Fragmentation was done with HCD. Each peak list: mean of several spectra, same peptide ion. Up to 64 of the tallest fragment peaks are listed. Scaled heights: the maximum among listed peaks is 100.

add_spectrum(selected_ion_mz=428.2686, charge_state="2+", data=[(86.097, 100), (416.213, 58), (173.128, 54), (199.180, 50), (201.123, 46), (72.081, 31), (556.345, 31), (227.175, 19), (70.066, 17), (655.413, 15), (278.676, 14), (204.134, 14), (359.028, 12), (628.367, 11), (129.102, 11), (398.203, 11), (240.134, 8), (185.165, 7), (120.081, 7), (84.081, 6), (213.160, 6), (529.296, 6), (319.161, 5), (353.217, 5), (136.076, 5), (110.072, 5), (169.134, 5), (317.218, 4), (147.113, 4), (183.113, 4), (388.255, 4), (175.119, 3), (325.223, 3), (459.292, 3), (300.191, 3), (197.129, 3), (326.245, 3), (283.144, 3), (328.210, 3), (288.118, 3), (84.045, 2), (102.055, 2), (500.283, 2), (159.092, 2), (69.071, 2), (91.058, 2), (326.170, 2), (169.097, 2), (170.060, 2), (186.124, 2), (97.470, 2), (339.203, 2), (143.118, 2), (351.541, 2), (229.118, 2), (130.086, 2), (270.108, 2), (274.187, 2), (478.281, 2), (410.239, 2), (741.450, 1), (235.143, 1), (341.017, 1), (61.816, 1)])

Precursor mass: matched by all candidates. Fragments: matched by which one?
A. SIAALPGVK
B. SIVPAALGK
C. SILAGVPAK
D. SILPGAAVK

Candidate B: SIVPAALGK.

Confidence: 99%
Fragment matches:
mz,ion
147.113,y1
204.134,y2
317.218,y3
388.255,y4
459.292,y5
556.345,y6
278.676,y6^2+
655.413,y7
328.210,y7^2+
201.123,b2
300.191,b3
129.102,y1-H2O
130.086,y1-NH3
186.124,y2-H2O
183.113,b2-H2O
173.128,a2
169.097,int PA
169.134,int VP-CO
185.165,int IV-CO
197.129,int VP
213.160,int IV
240.134,int PAA
339.203,int VPAA
353.217,int PAAL
410.239,int PAALG
70.066,imm P
72.081,imm V
84.081,imm K-NH3
86.097,imm L/I